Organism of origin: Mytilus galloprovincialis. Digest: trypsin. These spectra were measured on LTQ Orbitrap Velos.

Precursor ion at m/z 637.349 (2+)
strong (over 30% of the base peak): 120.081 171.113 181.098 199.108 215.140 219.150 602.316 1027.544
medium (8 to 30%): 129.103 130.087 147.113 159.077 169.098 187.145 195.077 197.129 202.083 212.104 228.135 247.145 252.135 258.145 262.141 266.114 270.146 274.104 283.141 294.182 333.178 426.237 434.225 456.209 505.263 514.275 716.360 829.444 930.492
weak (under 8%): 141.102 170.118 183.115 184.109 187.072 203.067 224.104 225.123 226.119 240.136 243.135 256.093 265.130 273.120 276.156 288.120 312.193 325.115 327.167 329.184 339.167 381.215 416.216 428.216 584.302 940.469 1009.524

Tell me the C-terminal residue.
Lysine (K)

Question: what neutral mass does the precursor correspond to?
1272.683 Da, where the mass equals 2 times (m/z − 1.00728).

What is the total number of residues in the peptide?
Its length is 12 residues.

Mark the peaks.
{"1027.544": "y10", "602.316": "y6", "219.150": "a2", "215.140": "internal TI", "171.113": "internal PT-CO", "199.108": "internal PT", "181.098": "internal PT-H2O", "120.081": "immonium F", "434.225": "y4", "716.360": "y7", "147.113": "y1", "187.145": "internal TI-CO", "212.104": "internal NP", "333.178": "y3", "930.492": "y9", "829.444": "y8", "169.098": "internal PA", "197.129": "internal TI-H2O", "228.135": "internal IN", "294.182": "internal PTI-H2O", "426.237": "internal PTIN", "270.146": "internal PAT", "258.145": "y2-H2O", "129.103": "y1-H2O", "514.275": "y10^2", "159.077": "internal TG", "505.263": "y5", "456.209": "internal PATGE", "247.145": "b2", "252.135": "internal PAT-H2O", "283.141": "internal NPA", "130.087": "y1-NH3", "584.302": "y6-H2O", "187.072": "internal GE", "288.120": "internal TGE", "141.102": "internal PA-CO", "276.156": "y2", "327.167": "internal PATG", "416.216": "y4-H2O", "184.109": "internal NP-CO", "329.184": "internal TIN", "312.193": "internal PTI"}

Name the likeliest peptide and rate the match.
#1 VFPTINPATGEK (prob. 0.99)

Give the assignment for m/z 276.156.
m/z: 276.156 | Ion: y2 | Description: the last 2 residues (EK), charge 1+